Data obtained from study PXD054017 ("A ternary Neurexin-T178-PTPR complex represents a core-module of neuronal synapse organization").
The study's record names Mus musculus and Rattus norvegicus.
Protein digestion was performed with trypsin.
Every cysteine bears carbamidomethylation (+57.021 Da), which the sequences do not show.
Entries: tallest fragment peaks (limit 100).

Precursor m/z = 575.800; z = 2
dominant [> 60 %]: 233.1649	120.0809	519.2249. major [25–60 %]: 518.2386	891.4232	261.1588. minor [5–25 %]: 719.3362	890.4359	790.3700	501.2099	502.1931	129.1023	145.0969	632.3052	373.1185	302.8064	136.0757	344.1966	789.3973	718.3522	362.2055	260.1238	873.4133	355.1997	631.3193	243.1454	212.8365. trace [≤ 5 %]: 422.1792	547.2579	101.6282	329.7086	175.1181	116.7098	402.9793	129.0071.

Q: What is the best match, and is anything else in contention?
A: {"FITASLPCNK": "very strong, 99%"}

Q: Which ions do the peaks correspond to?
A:
120.08,F immonium
129.10,y(1)-H2O
233.16,a(2)
243.15,b(2)-H2O
260.12,int. TAS
261.16,b(2)
344.20,b(3)-H2O
362.21,b(3)
501.21,y(4)-NH3
518.24,y(4)
631.32,y(5)
718.35,y(6)
789.40,y(7)
873.41,y(8)-NH3
890.44,b(8)

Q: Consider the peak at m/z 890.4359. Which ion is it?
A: m/z: 890.4359 | Ion: b(8) | Description: the first 8 residues (FITASLPC), charge 1+

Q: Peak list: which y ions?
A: y4, y5, y6 and y7.